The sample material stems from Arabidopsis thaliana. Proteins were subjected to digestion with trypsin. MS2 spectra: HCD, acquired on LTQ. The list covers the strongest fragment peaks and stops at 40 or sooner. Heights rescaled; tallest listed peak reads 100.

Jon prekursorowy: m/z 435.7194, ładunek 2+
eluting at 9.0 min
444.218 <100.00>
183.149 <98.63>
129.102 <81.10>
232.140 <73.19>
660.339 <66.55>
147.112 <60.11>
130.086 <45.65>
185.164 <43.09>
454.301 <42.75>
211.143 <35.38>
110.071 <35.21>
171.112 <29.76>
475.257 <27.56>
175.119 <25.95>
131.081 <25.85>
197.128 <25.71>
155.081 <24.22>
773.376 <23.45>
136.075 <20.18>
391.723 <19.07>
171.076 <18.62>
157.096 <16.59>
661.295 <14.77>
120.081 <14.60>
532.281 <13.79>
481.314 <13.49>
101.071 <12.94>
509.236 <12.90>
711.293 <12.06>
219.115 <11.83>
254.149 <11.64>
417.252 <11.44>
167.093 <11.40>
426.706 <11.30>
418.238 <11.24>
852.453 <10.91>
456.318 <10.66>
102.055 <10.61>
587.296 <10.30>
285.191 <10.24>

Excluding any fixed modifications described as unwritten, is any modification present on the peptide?
Nope.

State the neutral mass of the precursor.
(m/z − 1.00728) × 2 = 869.424 Da.

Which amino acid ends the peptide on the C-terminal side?
The residue is arginine (R).

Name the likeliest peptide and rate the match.
PLTDPDGR (almost certain, 98%)

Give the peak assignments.
y1 175.119, y2 232.140, y4 444.218, y7 773.376, b2 211.143, a2 183.149

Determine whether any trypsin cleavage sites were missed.
The peptide contains none.

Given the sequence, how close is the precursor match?
That is an error of -0.1 ppm, since the calculated m/z is 435.7194.

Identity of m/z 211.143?
The identity of the m/z 211.143 peak is b2: the first 2 residues (PL), charge 1+.

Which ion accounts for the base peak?
Assignment for m/z 444.218: y4, i.e. the last 4 residues (PDGR), charge 1+.